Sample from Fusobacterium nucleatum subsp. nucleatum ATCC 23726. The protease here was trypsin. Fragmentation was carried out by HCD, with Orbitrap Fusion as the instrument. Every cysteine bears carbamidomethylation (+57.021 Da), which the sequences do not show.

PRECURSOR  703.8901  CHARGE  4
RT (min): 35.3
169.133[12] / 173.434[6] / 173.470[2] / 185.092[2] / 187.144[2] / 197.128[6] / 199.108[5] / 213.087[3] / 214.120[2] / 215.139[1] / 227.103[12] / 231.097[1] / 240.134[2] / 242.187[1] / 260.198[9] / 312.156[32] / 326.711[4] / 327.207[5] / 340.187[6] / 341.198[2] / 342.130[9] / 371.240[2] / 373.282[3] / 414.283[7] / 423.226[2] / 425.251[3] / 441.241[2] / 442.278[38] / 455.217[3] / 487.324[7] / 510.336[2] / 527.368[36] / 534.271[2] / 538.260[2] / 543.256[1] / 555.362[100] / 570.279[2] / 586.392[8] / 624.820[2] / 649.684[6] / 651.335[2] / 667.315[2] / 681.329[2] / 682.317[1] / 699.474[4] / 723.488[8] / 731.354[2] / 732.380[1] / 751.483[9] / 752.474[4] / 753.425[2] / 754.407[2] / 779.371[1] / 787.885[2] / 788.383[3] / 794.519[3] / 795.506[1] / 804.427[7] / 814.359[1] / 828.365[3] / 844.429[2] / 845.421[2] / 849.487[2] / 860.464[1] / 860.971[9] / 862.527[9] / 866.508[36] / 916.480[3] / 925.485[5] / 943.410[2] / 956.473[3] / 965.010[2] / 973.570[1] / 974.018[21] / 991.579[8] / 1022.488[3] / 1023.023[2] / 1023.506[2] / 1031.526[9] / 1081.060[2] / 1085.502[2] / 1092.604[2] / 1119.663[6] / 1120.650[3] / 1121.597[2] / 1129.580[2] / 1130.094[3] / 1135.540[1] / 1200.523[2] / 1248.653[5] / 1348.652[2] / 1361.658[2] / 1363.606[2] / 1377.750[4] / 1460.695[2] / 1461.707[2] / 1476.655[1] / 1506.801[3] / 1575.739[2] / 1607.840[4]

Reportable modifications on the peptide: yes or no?
No, nothing to report.

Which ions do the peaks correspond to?
  260.198 y2
  373.282 y3
  187.144 y3(2+)
  487.324 y4
  586.392 y5
  699.474 y6
  862.527 y7
  991.579 y8
  1119.663 y9
  1377.750 y11
  1506.801 y12
  1607.840 y13
  804.427 y13(2+)
  860.971 y14(2+)
  925.485 y15(2+)
  974.018 y16(2+)
  649.684 y16(3+)
  1031.526 y17(2+)
  1081.060 y18(2+)
  1129.580 y19(2+)
  371.240 b3
  442.278 b4
  555.362 b5
  326.711 b6(2+)
  751.483 b7
  866.508 b8
  1092.604 b10
  242.187 y2-18
  973.570 y8-18
  916.480 y15-18(2+)
  965.010 y16-18(2+)
  1023.023 y17-17(2+)
  425.251 b4-17
  849.487 b8-17
  414.283 a4
  527.368 a5
  723.488 a7
  169.133 int(PV-28)
  185.092 int(DP-28)
  197.128 int(PV)
  199.108 int(PE-28)
  213.087 int(DP)
  214.120 int(VN)
  215.139 int(TL)
  227.103 int(PE)
  231.097 int(TE)
  312.156 int(PVD)
  340.187 int(PEL)
  342.130 int(DPE)
  570.279 int(PELTE)
  651.335 int(PVDPEL)

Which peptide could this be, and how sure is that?
RTLAIPVDPELTEEEKEYIVNILK [very strong]

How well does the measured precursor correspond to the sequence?
A theoretical m/z of 703.8890 puts the error at +1.5 ppm.

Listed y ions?
y2, y3, y4, y5, y6, y7, y8, y9, y11, y12, y13, y14, y15, y16, y17, y18 and y19.